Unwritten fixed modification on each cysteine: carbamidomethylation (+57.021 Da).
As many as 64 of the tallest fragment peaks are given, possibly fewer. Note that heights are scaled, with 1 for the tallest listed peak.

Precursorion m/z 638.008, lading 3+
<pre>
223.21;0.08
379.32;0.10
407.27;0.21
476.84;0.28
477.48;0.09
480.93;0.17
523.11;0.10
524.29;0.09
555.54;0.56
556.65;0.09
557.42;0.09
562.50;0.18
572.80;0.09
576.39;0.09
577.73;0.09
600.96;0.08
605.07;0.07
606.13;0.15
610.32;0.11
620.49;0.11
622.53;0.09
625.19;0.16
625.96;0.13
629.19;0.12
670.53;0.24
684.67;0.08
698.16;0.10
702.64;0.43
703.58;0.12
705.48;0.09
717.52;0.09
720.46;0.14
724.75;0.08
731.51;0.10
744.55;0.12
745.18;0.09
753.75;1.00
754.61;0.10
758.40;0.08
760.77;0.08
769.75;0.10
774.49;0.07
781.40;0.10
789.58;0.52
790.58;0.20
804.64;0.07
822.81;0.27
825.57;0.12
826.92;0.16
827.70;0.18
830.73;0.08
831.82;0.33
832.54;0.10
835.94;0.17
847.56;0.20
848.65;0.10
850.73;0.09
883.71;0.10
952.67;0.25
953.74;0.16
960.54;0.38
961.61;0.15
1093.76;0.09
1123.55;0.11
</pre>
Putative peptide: SYGVPDDLLYSFPVVIK, 90%
Modified residues: none
Matched intensity: 60%
Bond coverage: 9 of 16
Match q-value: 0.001
Organism: Mus musculus
Termini: one end was not made by the enzyme
Residues whose order the peaks leave open: S1-Y2, G3-V4, P5-L8, P13-V15
What each peak is: y13²⁺ = 753.75 | y5 = 555.54 | y7 = 789.58 | y6 = 702.64 | b9 = 960.54 | y15²⁺ = 831.82 | y8²⁺ = 476.84 | y8 = 952.67 | b12-H2O²⁺ = 670.53 | b4 = 407.27 | y7+i = 790.58 | b8 = 847.56 | b10²⁺ = 562.50 | b9²⁺ = 480.93 | b15²⁺ = 826.92 | y8+i = 953.74 | b11²⁺ = 606.13 | b9+i = 961.61 | y6+i = 703.58 | b10 = 1123.55 | b8+i = 848.65 | a4 = 379.32 | b16²⁺ = 883.71 | y5+i = 556.65 | a2 = 223.21

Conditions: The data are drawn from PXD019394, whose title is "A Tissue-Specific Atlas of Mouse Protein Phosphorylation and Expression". The sample analysed here came from Mus musculus. Enzyme: trypsin. The measurements used LTQ Orbitrap as the mass spectrometer and CID for fragmentation. Low-resolution MS/MS; allow 0.5 m/z on fragment masses.